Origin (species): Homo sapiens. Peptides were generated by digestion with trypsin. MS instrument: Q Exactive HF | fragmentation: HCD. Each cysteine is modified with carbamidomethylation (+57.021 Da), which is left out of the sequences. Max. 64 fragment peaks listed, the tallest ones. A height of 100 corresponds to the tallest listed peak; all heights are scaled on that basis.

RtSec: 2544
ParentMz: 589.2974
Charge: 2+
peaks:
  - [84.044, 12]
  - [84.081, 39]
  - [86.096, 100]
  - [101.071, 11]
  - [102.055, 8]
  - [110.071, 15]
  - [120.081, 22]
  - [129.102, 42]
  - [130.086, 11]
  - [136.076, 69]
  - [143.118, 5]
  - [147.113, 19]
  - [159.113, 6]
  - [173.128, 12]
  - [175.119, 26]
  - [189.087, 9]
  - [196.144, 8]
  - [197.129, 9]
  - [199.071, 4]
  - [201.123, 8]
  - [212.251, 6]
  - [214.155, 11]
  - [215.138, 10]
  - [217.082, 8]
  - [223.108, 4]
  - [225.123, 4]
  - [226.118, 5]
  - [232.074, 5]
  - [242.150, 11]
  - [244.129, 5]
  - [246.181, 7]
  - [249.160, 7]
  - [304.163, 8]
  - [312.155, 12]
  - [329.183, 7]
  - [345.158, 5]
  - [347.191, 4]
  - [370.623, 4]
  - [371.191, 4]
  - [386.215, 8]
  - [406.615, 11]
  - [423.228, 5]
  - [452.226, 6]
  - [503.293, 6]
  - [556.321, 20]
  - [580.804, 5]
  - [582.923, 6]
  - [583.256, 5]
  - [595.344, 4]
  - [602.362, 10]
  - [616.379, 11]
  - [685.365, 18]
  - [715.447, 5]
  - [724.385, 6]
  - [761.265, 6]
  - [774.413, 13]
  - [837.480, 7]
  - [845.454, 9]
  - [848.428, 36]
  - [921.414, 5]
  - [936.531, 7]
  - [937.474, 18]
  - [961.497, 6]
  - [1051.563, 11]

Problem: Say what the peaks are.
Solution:
| m/z | ion |
|---|---|
| 175.119 | y1 +R |
| 386.215 | y4 +GGP |
| 556.321 | y6 +GI |
| 685.365 | y7 +E |
| 848.428 | y8 +Y |
| 217.082 | b2 +DT |
| 199.071 | b2-H2O |
| 312.155 | b3-H2O |
| 189.087 | a2 |
| 84.044 | imm(E-H2O) |
| 86.096 | imm(L/I) |
| 102.055 | imm(E) |
| 136.076 | imm(Y) |

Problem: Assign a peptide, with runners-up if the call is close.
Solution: DTIYEGIGGPR [99%]

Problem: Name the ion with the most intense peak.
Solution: The signal at m/z 86.096 is annotated imm(L/I): the immonium ion of leucine or isoleucine.